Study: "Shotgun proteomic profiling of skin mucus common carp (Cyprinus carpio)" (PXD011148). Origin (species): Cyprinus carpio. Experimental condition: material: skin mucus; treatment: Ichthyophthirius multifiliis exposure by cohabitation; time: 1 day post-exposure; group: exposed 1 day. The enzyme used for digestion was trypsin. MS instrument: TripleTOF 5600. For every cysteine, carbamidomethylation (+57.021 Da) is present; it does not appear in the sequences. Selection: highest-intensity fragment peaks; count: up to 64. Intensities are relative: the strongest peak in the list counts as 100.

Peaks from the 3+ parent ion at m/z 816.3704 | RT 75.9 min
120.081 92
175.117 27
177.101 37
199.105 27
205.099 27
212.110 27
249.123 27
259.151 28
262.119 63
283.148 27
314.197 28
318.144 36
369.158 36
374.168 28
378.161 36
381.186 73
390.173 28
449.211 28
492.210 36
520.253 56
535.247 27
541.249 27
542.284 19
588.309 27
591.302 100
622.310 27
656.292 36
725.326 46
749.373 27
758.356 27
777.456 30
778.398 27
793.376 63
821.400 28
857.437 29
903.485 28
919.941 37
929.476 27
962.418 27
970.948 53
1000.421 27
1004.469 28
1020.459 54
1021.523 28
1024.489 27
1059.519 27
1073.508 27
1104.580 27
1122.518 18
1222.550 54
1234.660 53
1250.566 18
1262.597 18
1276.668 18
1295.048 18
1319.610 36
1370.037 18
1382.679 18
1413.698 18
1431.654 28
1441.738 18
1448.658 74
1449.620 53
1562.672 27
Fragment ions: imm F 120.081, a2 177.101, b2 205.099, b3 262.119, y4 449.211, int TFEN 492.210, y5 520.253, y6 591.302, int PEDAKD 656.292, y8 793.376, y12 1222.550, y14 1448.658, y15 1562.672
Peptide: GFGFVTFENPEDAKDAMAAMNGK
Reliability: highly likely
Modifications: none | Calculated mass: 2446.0933 Da | Precursor error: -1.6 ppm | Matched intensity: 31% | Bond coverage: 9 of 22 | Precursor neutral mass: 2446.089 Da | Stretches of unproven order: G1-F2, F4-E8, P10-E11, D12-D15, A16-M17, M20-K23